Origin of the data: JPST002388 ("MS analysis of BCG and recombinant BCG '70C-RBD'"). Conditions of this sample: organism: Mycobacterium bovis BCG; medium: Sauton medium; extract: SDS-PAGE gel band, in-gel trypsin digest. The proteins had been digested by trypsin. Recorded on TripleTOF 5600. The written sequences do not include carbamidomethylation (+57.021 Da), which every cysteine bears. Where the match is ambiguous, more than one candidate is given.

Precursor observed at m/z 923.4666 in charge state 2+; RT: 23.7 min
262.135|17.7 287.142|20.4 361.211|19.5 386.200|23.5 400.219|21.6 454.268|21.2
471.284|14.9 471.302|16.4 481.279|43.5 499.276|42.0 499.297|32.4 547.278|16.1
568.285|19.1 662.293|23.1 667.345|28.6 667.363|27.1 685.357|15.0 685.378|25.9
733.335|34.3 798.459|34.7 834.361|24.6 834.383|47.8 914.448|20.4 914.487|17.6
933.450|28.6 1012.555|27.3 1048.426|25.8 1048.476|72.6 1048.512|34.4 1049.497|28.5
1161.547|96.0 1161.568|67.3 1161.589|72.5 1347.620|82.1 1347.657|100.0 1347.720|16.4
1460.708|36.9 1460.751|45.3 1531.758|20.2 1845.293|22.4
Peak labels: 262.135 (y2 +DK) | 361.211 (y3 +V) | 547.278 (y5 +DA) | 662.293 (y6 +D) | 733.335 (y7 +A) | 834.383 (y8 +T) | 933.450 (y9 +V) | 1048.476 (y10 +D) | 1161.568 (y11 +L) | 1347.657 (y12 +W) | 1460.708 (y13 +L) | 1531.758 (y14 +A) | 386.200 (b5) | 499.297 (b6 +L) | 685.357 (b7 +W) | 798.459 (b8 +L) | 1012.555 (b10 +DV) | 481.279 (b6-18) | 667.363 (b7-18) | 914.448 (prec-18(2+))
Candidate: VGGTALWLDVTADDAVDK
ID confidence: secure, 99%
Chemical formula: C81H128N20O29 | Theoretical neutral mass: 1844.9156 Da | Mass error: +1.6 ppm | Share of listed intensity explained: 51% | Bond coverage: 12 of 17